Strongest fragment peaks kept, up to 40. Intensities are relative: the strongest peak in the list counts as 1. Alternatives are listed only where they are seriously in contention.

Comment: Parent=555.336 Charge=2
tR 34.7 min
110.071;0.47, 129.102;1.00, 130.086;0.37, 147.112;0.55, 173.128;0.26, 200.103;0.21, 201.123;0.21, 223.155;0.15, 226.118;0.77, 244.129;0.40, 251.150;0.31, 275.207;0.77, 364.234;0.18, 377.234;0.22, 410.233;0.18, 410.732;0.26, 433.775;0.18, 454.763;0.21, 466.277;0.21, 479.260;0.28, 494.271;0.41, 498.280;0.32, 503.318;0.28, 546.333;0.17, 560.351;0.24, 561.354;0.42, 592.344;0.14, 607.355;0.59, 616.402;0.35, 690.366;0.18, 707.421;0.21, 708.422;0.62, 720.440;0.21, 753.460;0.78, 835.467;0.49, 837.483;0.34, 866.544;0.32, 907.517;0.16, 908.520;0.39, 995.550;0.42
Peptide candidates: {"GSVLHILDKK": "very strong, 99%"}
PTMs: none; Elemental formula: C50H88N14O14; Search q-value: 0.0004; Protein: Cupin type-1 domain-containing protein (LOC100813415, I1LHP6); Location: 372-381; Order taken from the database: G1-V3
Peak identities:
110.071;0.47 "immonium H", 129.102;1.00 "y1-H2O", 130.086;0.37 "y1-NH3", 147.112;0.55 "y1", 173.128;0.26 "n/a", 200.103;0.21 "n/a", 201.123;0.21 "n/a", 223.155;0.15 "internal LH-CO", 226.118;0.77 "b3-H2O", 244.129;0.40 "b3", 251.150;0.31 "internal LH", 275.207;0.77 "y2", 364.234;0.18 "internal LHI", 377.234;0.22 "y6^2", 410.233;0.18 "n/a", 410.732;0.26 "n/a", 433.775;0.18 "y7^2", 454.763;0.21 "n/a", 466.277;0.21 "a5", 479.260;0.28 "internal HILD", 494.271;0.41 "b5", 498.280;0.32 "n/a", 503.318;0.28 "y4", 546.333;0.17 "precursor-H2O^2", 560.351;0.24 "n/a", 561.354;0.42 "n/a", 592.344;0.14 "n/a", 607.355;0.59 "b6", 616.402;0.35 "y5", 690.366;0.18 "n/a", 707.421;0.21 "n/a", 708.422;0.62 "n/a", 720.440;0.21 "b7", 753.460;0.78 "y6", 835.467;0.49 "b8", 837.483;0.34 "n/a", 866.544;0.32 "y7", 907.517;0.16 "n/a", 908.520;0.39 "n/a", 995.550;0.42 "n/a"

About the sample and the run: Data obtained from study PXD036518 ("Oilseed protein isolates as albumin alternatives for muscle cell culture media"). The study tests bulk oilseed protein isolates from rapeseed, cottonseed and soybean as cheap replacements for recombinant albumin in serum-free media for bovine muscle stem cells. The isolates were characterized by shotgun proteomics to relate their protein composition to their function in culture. Recorded for this sample: organism: Glycine max; material: soybean protein isolate; extract: alkaline extraction, acid precipitation, soluble at pH 7.2, ultrafiltration 3 kDa. The enzyme used for digestion was trypsin. Tandem mass spectra were obtained on Orbitrap Exploris 480 by means of HCD fragmentation.